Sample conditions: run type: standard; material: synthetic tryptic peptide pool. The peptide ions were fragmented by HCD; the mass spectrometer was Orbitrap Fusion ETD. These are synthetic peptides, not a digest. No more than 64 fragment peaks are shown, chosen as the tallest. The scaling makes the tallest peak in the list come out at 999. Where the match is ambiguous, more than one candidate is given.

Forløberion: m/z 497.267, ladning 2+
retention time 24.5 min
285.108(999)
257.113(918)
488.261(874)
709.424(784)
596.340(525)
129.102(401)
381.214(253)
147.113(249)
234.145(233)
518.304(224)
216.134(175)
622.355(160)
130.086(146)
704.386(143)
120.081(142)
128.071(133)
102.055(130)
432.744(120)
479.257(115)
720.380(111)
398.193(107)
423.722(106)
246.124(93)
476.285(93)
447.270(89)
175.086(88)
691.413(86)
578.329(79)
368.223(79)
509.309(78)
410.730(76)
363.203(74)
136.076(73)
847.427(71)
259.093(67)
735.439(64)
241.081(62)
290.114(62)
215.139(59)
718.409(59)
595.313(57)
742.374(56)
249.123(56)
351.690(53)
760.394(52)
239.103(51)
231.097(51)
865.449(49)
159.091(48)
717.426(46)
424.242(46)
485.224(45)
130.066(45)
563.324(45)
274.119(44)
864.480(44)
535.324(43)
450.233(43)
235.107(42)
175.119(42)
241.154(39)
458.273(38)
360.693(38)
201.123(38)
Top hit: no confident match
Precursor neutral mass: 992.519 Da